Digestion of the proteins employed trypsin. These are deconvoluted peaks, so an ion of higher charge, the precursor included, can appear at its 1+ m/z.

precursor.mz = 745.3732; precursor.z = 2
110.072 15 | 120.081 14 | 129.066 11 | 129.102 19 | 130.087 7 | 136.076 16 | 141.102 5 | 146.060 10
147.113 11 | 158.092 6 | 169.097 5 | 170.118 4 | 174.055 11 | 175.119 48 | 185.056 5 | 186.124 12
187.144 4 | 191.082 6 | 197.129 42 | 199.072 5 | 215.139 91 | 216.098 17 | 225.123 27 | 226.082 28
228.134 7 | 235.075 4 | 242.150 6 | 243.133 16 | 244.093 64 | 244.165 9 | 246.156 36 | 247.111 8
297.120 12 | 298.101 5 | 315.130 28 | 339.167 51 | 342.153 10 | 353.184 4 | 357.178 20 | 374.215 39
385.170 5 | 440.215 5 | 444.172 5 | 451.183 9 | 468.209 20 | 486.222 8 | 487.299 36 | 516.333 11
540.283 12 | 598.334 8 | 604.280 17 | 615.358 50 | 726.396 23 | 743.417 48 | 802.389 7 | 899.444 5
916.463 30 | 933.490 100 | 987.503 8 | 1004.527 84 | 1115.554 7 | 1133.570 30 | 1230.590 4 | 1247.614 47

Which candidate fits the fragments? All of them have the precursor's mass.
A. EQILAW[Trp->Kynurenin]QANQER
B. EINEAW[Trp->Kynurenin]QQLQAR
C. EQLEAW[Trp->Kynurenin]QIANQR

Chosen: B (EINEAW[Trp->Kynurenin]QQLQAR). Number of matched b and y ions: 1 for A, 13 for B and 1 for C.

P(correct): 90%
Matched peaks: {"158.092": "y1-NH3", "175.119": "y1", "215.139": "a2", "216.098": "internal-NE-CO", "225.123": "b2-H2O", "226.082": "internal-NE-H2O", "228.134": "internal-IN", "242.150": "internal-QL", "243.133": "b2", "244.093": "internal-NE", "246.156": "y2", "297.120": "internal-NEA-H2O", "315.130": "internal-NEA", "339.167": "b3-H2O", "357.178": "b3", "374.215": "y3", "468.209": "b4-H2O", "486.222": "b4", "487.299": "y4", "598.334": "y5-NH3", "615.358": "y5", "726.396": "y6-NH3", "743.417": "y6", "916.463": "y7-NH3", "933.490": "y7", "987.503": "y8-NH3", "1004.527": "y8", "1115.554": "y9-H2O", "1133.570": "y9", "1230.590": "y10-NH3", "1247.614": "y10"}